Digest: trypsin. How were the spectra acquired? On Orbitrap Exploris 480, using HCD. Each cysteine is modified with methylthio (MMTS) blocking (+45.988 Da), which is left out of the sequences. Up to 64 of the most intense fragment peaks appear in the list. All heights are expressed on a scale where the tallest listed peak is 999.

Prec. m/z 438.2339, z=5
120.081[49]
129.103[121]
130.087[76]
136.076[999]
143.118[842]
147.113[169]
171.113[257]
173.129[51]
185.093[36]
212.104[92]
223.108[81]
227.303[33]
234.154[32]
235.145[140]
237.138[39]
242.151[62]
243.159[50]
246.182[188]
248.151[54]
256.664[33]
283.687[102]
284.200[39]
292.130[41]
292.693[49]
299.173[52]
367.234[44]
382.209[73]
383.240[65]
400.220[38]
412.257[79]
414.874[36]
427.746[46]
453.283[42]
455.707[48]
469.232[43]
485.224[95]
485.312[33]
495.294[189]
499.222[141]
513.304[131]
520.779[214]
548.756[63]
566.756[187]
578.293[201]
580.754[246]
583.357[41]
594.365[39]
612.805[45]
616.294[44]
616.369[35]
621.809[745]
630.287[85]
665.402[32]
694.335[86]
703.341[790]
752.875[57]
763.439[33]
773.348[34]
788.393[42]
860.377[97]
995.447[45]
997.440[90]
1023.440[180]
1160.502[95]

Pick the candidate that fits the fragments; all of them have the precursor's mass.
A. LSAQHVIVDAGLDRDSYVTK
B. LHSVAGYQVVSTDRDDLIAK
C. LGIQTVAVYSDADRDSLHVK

Best fit: C
Matched b and y ion counts: 3 for A, 1 for B and 17 for C.

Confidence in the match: 99%
Marked peaks: 129.103 -> y1-H2O | 130.087 -> y1-NH3 | 136.076 -> imm. Y | 143.118 -> a2 | 147.113 -> y1 | 171.113 -> b2 | 237.138 -> int. HV | 242.151 -> int. IQ | 246.182 -> y2 | 284.200 -> b3 | 299.173 -> int. GIQ | 383.240 -> y3 | 400.220 -> int. GIQT | 412.257 -> b4 | 414.874 -> y11(3+) | 427.746 -> y7(2+) | 469.232 -> y12(3+) | 485.312 -> a5 | 495.294 -> b5-H2O | 513.304 -> b5 | 520.779 -> y9(2+) | 578.293 -> y10(2+) | 583.357 -> y5 | 594.365 -> b6-H2O | 612.805 -> y11-H2O(2+) | 621.809 -> y11(2+) | 665.402 -> b7-H2O | 694.335 -> y12-H2O(2+) | 703.341 -> y12(2+) | 752.875 -> y13(2+) | 788.393 -> y14(2+)